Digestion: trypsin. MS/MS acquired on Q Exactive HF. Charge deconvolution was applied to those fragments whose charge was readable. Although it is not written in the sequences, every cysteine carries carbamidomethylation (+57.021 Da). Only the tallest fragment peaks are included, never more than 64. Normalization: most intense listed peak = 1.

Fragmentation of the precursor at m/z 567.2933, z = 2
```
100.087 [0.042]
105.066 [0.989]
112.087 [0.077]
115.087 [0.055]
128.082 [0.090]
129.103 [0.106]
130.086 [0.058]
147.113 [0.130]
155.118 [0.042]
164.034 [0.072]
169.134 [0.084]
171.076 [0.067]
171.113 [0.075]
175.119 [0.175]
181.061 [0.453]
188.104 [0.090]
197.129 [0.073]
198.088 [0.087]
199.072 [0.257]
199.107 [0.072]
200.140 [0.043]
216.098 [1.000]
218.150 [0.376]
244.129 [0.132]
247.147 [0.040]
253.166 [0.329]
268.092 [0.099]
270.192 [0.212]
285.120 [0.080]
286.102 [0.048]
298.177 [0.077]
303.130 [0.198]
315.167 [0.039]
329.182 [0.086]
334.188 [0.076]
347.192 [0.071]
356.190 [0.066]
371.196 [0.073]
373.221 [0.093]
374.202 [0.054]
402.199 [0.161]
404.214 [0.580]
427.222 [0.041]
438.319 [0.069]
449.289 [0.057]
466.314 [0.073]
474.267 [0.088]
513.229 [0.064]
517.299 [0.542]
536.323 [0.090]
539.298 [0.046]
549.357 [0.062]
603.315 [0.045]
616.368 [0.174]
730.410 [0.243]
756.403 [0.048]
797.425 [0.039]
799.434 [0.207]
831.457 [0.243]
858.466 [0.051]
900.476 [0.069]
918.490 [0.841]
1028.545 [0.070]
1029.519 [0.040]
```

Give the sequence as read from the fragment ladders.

Precursor: m/z 567.2933; charge: 2+; neutral mass: 1132.572 Da.

Reading from the C-terminal end, the y series starts at water plus a proton (19.018):
y1 147.113: +128.095 = K
y2 218.150: +71.037 = A
y3 347.192: +129.042 = E
y4 404.214: +57.022 = G
y5 517.299: +113.085 = L/I
y6 616.368: +99.069 = V
y7 730.410: +114.042 = N
y8 831.457: +101.047 = T
y9 918.490: +87.033 = S
Remaining mass between the last y ion and MH+: 215.09 = possibly N + T, or Q + S (order not shown)

b series, N-terminal end first, starting from the mass of a proton (1.007):
b2 216.098: +215.091 = possibly N + T, or Q + S (order not shown)
b3 303.130: +87.032 = S

Partial sequence: [gap 215.091]STNVLGEAK. Read L as L or I.

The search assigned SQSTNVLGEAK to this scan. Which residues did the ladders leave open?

215.091: SQ, 215.091 by calculation
Whole peptide: calculated 1132.572 Da, measured 1132.572.

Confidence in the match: near certain, 99%
Interpreted peaks: 129.103 y1-H2O, 130.086 y1-NH3, 147.113 y1, 171.113 int(LG), 188.104 a2, 198.088 b2-H2O, 199.072 b2-NH3, 200.140 y2-H2O, 216.098 b2, 218.150 y2, 285.120 b3-H2O, 286.102 b3-NH3, 303.130 b3, 315.167 int(TNV), 329.182 y3-H2O, 347.192 y3, 371.196 int(LGEA), 402.199 int(STNV), 404.214 y4, 517.299 y5, 616.368 y6, 730.410 y7, 831.457 y8, 900.476 y9-H2O, 918.490 y9, 1028.545 y10-H2O, 1029.519 y10-NH3